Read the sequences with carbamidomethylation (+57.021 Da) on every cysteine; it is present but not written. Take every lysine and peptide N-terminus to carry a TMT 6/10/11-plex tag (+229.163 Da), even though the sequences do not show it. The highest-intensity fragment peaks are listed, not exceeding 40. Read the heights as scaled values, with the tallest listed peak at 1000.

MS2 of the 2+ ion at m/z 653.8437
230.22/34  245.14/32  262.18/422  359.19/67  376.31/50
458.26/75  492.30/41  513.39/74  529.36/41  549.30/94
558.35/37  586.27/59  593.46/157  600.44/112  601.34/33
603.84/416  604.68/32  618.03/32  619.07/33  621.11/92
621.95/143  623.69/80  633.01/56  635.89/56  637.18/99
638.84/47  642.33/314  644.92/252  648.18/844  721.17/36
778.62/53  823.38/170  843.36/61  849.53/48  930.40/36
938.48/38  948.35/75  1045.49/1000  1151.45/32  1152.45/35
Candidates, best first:
1. EVQSGLSDSR (99%)
Mods: only the fixed ones
Share of listed intensity explained: 39%
Bonds covered: 5 of 9
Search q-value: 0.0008
Source protein: Cytoplasmic dynein 2 heavy chain 1 (Dync2h1, Q45VK7)
Protein's organism: Mus musculus
Observed mass: 1305.673 Da
Order not fixed by the main ion series: S4-L6, S7-D8, S9-R10
What each peak is: 245.14 y2-NH3; 262.18 y2; 359.19 b1; 458.26 b2; 558.35 a3; 586.27 b3; 644.92 p-H2O(2+); 721.17 y7; 843.36 b6; 948.35 y9; 1045.49 b8

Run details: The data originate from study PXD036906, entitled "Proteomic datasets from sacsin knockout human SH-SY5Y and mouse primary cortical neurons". Origin (species): Mus musculus. The peptides come from proteins digested with trypsin. Fragmentation mode: CID. MS2 resolution: low (0.5 m/z tolerance).